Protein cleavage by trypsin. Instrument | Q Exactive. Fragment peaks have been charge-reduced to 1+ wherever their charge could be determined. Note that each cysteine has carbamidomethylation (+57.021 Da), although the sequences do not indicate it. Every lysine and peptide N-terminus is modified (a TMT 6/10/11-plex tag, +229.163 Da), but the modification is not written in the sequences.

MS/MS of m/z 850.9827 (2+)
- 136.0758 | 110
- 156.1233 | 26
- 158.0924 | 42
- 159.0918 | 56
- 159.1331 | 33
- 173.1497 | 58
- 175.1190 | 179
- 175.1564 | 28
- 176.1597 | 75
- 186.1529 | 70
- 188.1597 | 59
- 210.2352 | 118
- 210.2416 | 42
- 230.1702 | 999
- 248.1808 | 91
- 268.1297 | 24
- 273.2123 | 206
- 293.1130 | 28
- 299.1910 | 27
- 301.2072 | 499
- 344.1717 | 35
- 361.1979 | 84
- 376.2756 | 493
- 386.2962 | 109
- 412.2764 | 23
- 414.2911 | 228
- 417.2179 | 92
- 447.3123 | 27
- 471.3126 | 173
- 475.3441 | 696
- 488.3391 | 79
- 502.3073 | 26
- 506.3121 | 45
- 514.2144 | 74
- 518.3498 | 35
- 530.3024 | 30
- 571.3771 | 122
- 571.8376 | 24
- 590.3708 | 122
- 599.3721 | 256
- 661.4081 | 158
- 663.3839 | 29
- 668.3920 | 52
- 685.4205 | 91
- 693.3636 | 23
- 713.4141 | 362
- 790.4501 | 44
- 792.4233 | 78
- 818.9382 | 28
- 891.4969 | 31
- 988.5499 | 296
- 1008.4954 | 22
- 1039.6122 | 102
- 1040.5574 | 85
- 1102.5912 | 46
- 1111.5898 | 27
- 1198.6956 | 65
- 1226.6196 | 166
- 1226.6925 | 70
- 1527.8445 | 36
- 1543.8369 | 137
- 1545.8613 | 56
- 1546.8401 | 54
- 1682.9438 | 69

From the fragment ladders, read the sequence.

Precursor neutral mass is 1699.951 Da (m/z 850.9827, charge state 2+).

y series, read from the C-terminus, beginning at water plus a proton (19.018):
y1 376.2756: +357.2578 = K(+229.16)
y2 475.3441: +99.0685 = V
y3 590.3708: +115.0267 = D
y4 661.4081: +71.0373 = A
y5 790.4501: +129.0420 = E
y6 891.4969: +101.0468 = T
y7 988.5499: +97.0530 = P
y8 1102.5912: +114.0413 = N
Last y ion to MH+: 598.37 = a stretch of undetermined residues

b ladder as read from the N-terminus, with a proton (1.007) as the base:
b1 301.2072: +300.1999 = A with the terminal +229.16
b2 414.2911: +113.0839 = L/I
b3 471.3126: +57.0215 = G
b4 599.3721: +128.0595 = Q
b5 713.4141: +114.0420 = N
b 1040.5574: +327.1433 = a stretch of undetermined residues
b 1111.5898: +71.0324 = A
b 1226.6196: +115.0298 = D
Remainder from the last b ion to MH+ minus water: 456.33 = perhaps K(+229.16) + V (order unknown)

The peptide matched here is ALGQNPTEADVK; its mass is calculated as 1699.951 Da. The steps do not tell L from I, so the letters chosen there are not shown by the ladders.

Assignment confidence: firm, 99%
Ion assignments: 230.1702 -> cleaved tag | 273.2123 -> a1 | 301.2072 -> b1 | 376.2756 -> y1 | 386.2962 -> a2 | 414.2911 -> b2 | 471.3126 -> b3 | 475.3441 -> y2 | 514.2144 -> int. PTEAD | 571.3771 -> a4 | 590.3708 -> y3 | 599.3721 -> b4 | 661.4081 -> y4 | 685.4205 -> a5 | 713.4141 -> b5 | 790.4501 -> y5 | 891.4969 -> y6 | 988.5499 -> y7 | 1040.5574 -> b8 | 1102.5912 -> y8 | 1111.5898 -> b9 | 1226.6196 -> b10